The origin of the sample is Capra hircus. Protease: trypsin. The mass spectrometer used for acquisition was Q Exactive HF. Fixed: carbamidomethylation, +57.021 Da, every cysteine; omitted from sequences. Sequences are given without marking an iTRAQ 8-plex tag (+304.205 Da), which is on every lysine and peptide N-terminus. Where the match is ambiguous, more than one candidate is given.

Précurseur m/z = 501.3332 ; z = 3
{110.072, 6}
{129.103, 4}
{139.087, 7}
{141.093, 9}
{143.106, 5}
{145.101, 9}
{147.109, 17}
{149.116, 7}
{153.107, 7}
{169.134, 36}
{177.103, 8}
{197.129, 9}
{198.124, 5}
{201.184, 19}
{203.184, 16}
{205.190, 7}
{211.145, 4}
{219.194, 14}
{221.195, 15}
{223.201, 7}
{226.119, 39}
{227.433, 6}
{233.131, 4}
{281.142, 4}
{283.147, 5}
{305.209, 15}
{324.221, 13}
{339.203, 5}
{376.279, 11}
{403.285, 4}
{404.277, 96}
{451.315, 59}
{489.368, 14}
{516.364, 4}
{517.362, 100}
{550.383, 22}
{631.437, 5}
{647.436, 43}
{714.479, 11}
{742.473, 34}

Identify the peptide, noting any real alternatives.
VLPQIPVK (high)

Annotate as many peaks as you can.
169.134: PV-CO internal; 197.129: PV internal; 198.124: PQ-CO internal; 226.119: PQ internal; 305.209: intact tag; 324.221: y3++; 339.203: LPQ internal; 376.279: a1+; 404.277: b1+; 451.315: y1+; 489.368: a2+; 517.362: b2+; 550.383: y2+; 647.436: y3+; 714.479: a4+; 742.473: b4+

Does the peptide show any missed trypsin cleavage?
Zero.

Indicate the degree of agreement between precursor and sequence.
Against the calculated m/z of 501.3357, the error is -5.0 ppm.

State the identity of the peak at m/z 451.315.
What appears at m/z 451.315 is y1+, namely the last residue (K), charge 1+.